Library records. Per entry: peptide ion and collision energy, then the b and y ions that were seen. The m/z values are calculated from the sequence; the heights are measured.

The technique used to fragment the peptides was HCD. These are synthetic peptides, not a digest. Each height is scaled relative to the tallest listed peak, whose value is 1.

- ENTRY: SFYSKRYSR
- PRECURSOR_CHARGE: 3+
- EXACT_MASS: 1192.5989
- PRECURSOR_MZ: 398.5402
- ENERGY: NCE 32
idx | Product m/z | Intensity | assignment
1 | 175.119 | 0.06 | y1
2 | 235.108 | 0.03 | b2
3 | 262.151 | 0.01 | y2
4 | 291.161 | 0.01 | y4++
5 | 355.209 | 0.03 | y5++
6 | 398.725 | 0.24 | y6++
7 | 425.214 | 0.06 | y3
8 | 480.257 | 1.00 | y7++
9 | 553.791 | 0.20 | y8++

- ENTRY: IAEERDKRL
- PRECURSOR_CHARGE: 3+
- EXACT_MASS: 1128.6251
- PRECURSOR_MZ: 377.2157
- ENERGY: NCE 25
idx | Product m/z | Intensity | assignment
1 | 185.128 | 0.04 | b2
2 | 408.738 | 0.06 | y6++
3 | 416.298 | 0.08 | y3
4 | 473.259 | 0.28 | y7++
5 | 508.778 | 1.00 | y8++

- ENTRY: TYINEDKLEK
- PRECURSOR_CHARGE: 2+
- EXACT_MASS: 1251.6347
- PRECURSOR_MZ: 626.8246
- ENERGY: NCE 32
idx | Product m/z | Intensity | assignment
1 | 147.113 | 0.18 | y1
2 | 265.118 | 1.00 | b2
3 | 276.155 | 0.07 | y2
4 | 378.202 | 0.06 | b3
5 | 389.239 | 0.08 | y3
6 | 438.227 | 0.08 | y7++
7 | 492.245 | 0.02 | b4
8 | 494.769 | 0.25 | y8++
9 | 517.334 | 0.15 | y4
10 | 576.301 | 0.13 | y9++
11 | 621.288 | 0.02 | b5
12 | 632.361 | 0.15 | y5
13 | 761.404 | 0.16 | y6
14 | 875.447 | 0.74 | y7
15 | 977.494 | 0.03 | b8
16 | 988.531 | 0.70 | y8
17 | 1106.536 | 0.04 | b9
18 | 1151.594 | 0.03 | y9

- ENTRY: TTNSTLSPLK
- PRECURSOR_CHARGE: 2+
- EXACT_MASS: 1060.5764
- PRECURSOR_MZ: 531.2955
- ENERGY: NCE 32
idx | Product m/z | Intensity | assignment
1 | 147.113 | 0.13 | y1
2 | 203.103 | 0.43 | b2
3 | 260.197 | 0.04 | y2
4 | 317.146 | 0.02 | b3
5 | 357.250 | 0.54 | y3
6 | 404.178 | 0.03 | b4
7 | 444.282 | 0.36 | y4
8 | 480.772 | 0.02 | y9++
9 | 557.366 | 0.21 | y5
10 | 658.413 | 0.26 | y6
11 | 745.445 | 0.46 | y7
12 | 859.488 | 1.00 | y8
13 | 960.536 | 0.08 | y9

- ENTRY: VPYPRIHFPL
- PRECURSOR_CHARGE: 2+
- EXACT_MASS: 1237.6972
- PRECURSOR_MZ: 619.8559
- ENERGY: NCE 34
idx | Product m/z | Intensity | assignment
1 | 132.102 | 0.02 | y1
2 | 197.128 | 0.10 | b2
3 | 229.155 | 1.00 | y2
4 | 360.192 | 0.03 | b3
5 | 376.223 | 0.08 | y3
6 | 432.248 | 0.11 | b7++
7 | 440.264 | 0.02 | y7++
8 | 505.782 | 0.04 | b8++
9 | 513.282 | 0.01 | y4
10 | 521.795 | 0.02 | y8++
11 | 554.309 | 0.02 | b9++
12 | 570.322 | 0.12 | y9++
13 | 613.346 | 0.03 | b5
14 | 726.430 | 0.03 | b6
15 | 863.489 | 0.27 | b7
16 | 879.520 | 0.35 | y7
17 | 1010.557 | 0.34 | b8
18 | 1042.583 | 0.20 | y8
19 | 1139.636 | 0.12 | y9

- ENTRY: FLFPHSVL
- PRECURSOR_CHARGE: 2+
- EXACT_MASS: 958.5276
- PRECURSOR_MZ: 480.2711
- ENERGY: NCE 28
idx | Product m/z | Intensity | assignment
1 | 132.102 | 0.13 | y1
2 | 261.160 | 0.79 | b2
3 | 321.674 | 0.03 | b5++
4 | 350.195 | 0.08 | y6++
5 | 365.190 | 0.08 | b6++
6 | 455.261 | 0.85 | y4
7 | 552.314 | 0.69 | y5
8 | 699.382 | 1.00 | y6
9 | 812.466 | 0.17 | y7

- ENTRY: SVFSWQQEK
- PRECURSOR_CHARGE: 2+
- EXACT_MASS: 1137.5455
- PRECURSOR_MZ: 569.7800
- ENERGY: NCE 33
idx | Product m/z | Intensity | assignment
1 | 147.113 | 0.12 | y1
2 | 187.108 | 0.56 | b2
3 | 276.155 | 0.06 | y2
4 | 334.176 | 0.08 | b3
5 | 359.680 | 0.02 | y5++
6 | 404.214 | 0.18 | y3
7 | 476.730 | 0.04 | y7++
8 | 532.273 | 0.24 | y4
9 | 718.352 | 0.51 | y5
10 | 805.384 | 0.90 | y6
11 | 952.452 | 1.00 | y7

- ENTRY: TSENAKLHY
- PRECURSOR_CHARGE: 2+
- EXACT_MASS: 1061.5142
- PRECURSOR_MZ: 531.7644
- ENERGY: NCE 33
idx | Product m/z | Intensity | assignment
1 | 182.081 | 0.29 | y1
2 | 189.087 | 0.87 | b2
3 | 318.130 | 0.07 | b3
4 | 319.140 | 1.00 | y2
5 | 373.203 | 0.16 | y6++
6 | 432.224 | 0.52 | y3
7 | 437.725 | 0.27 | y7++
8 | 441.227 | 0.19 | b8++
9 | 481.241 | 0.75 | y8++
10 | 503.210 | 0.12 | b5
11 | 560.319 | 0.36 | y4
12 | 631.356 | 0.48 | y5
13 | 744.389 | 0.22 | b7
14 | 745.399 | 0.75 | y6
15 | 874.442 | 0.59 | y7
16 | 881.448 | 0.09 | b8
17 | 961.474 | 0.25 | y8

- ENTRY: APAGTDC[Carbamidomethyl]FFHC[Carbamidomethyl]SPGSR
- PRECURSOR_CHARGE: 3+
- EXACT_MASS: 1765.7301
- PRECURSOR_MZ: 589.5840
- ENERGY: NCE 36
idx | Product m/z | Intensity | assignment
1 | 169.097 | 0.38 | b2
2 | 175.119 | 0.39 | y1
3 | 240.134 | 0.12 | b3
4 | 400.677 | 0.16 | y7++
5 | 416.225 | 0.36 | y4
6 | 474.211 | 0.12 | y8++
7 | 503.257 | 0.48 | y5
8 | 627.761 | 0.21 | y10++
9 | 663.288 | 0.85 | y6
10 | 685.274 | 0.07 | y11++
11 | 735.798 | 0.06 | y12++
12 | 764.309 | 0.31 | y13++
13 | 799.827 | 0.43 | y14++
14 | 800.347 | 1.00 | y7
15 | 947.415 | 0.45 | y8
16 | 1094.484 | 0.19 | y9
17 | 1254.514 | 0.04 | y10

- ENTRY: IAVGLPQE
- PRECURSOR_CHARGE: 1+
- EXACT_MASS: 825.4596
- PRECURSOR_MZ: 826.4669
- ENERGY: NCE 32
idx | Product m/z | Intensity | assignment
1 | 185.128 | 0.04 | b2
2 | 276.119 | 0.07 | y2
3 | 284.197 | 0.07 | b3
4 | 341.218 | 0.18 | b4
5 | 373.172 | 1.00 | y3
6 | 454.302 | 0.03 | b5
7 | 486.256 | 0.03 | y4

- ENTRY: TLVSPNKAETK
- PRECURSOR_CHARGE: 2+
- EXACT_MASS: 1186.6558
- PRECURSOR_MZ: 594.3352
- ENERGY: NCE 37
idx | Product m/z | Intensity | assignment
1 | 147.113 | 0.09 | y1
2 | 215.139 | 1.00 | b2
3 | 248.160 | 0.22 | y2
4 | 314.207 | 0.09 | b3
5 | 345.693 | 0.01 | y6++
6 | 377.203 | 0.04 | y3
7 | 394.219 | 0.26 | y7++
8 | 401.239 | 0.02 | b4
9 | 437.735 | 0.20 | y8++
10 | 448.240 | 0.14 | y4
11 | 487.269 | 0.05 | y9++
12 | 543.811 | 0.02 | y10++
13 | 576.335 | 0.12 | y5
14 | 690.378 | 0.09 | y6
15 | 787.431 | 0.52 | y7
16 | 811.467 | 0.02 | b8
17 | 874.463 | 0.46 | y8
18 | 940.510 | 0.04 | b9
19 | 973.531 | 0.33 | y9

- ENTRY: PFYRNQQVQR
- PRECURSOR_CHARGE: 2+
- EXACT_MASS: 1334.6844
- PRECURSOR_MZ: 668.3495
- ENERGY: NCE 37
idx | Product m/z | Intensity | assignment
1 | 175.119 | 1.00 | y1
2 | 245.128 | 0.56 | b2
3 | 303.178 | 0.19 | y2
4 | 402.246 | 0.12 | y3
5 | 403.701 | 0.06 | b6++
6 | 408.192 | 0.12 | b3
7 | 467.730 | 0.25 | b7++
8 | 517.264 | 0.06 | b8++
9 | 530.305 | 0.12 | y4
10 | 546.289 | 0.19 | y8++
11 | 564.293 | 0.19 | b4
12 | 581.294 | 0.12 | b9++
13 | 619.823 | 0.06 | y9++
14 | 658.363 | 0.19 | y5
15 | 678.336 | 0.12 | b5
16 | 772.406 | 0.62 | y6
17 | 806.394 | 0.19 | b6
18 | 934.453 | 0.38 | b7
19 | 1033.521 | 0.31 | b8
20 | 1161.580 | 0.31 | b9